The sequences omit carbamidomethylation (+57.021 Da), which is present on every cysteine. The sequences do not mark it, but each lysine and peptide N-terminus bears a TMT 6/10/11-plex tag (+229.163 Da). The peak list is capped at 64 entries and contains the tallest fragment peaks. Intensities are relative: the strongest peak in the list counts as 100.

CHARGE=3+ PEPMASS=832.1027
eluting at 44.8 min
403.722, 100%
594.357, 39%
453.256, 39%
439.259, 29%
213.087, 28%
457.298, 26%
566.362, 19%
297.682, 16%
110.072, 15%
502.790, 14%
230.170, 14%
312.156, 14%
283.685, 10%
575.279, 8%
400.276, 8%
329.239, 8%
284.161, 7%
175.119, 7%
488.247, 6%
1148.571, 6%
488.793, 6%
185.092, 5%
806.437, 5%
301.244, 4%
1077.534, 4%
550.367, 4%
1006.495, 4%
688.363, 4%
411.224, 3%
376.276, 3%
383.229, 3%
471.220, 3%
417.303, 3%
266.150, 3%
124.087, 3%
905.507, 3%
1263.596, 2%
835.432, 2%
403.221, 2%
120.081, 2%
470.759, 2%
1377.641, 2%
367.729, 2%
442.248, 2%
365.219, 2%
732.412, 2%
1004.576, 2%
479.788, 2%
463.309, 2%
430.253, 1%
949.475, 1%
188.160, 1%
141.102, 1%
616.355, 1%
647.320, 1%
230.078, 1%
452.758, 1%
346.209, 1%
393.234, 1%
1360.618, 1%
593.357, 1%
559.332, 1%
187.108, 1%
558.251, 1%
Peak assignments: 175.119 y1 +R, 488.247 y4 +PSE, 575.279 y5 +S, 688.363 y6 +I, 835.432 y7 +F, 949.475 y8 +N, 1006.495 y9 +G, 1077.534 y10 +A, 1148.571 y11 +A, 1263.596 y12 +N(+0.98), 1377.641 y13 +N, 329.239 b1 +V, 400.276 b2 +A, 457.298 b3 +G, 594.357 b4 +H, 297.682 b4++, 346.209 b5++ +P, 806.437 b6 +D, 403.722 b6++, 905.507 b7 +V, 453.256 b7++, 1004.576 b8 +V, 502.790 b8++, 559.332 b9++ +I, 616.355 b10++ +N, 471.220 y4-NH3, 558.251 y5-NH3, 1360.618 y13-NH3, 301.244 a1, 566.362 a4, 185.092 int. SP, 213.087 int. PD, 230.078 int. NN(+0.98), 312.156 int. PDV, 411.224 int. PDVV, 110.072 imm. H, 120.081 imm. F, 230.170 tag ion
Possible sequences: {"VAGHPDVVINN(+0.98)AAGNFISPSER": "very strong"}
Formula: C106[13C]4H173N30[15N]O35
Calculated mass: 2493.2815 Da
Intensity explained: 81%
Backbone bonds with an ion: 19 of 21
Stretches of unproven order: P19-E21

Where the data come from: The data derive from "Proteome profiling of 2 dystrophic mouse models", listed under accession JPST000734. The origin of the sample is Mus musculus. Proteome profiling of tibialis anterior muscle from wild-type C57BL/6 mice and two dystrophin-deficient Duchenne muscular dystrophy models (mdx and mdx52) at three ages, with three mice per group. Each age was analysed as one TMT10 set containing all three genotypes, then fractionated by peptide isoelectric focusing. Conditions of this sample: strain: C57BL/6 background; material: tibialis anterior muscle; health: mixed: healthy and Duchenne muscular dystrophy models; multiplexed genotypes: wild type, mdx, mdx52 (3 mice each); fraction: IEF fraction 39. The protein sample was treated with trypsin for digestion. Spectra were acquired by HCD fragmentation; the instrument was Q Exactive.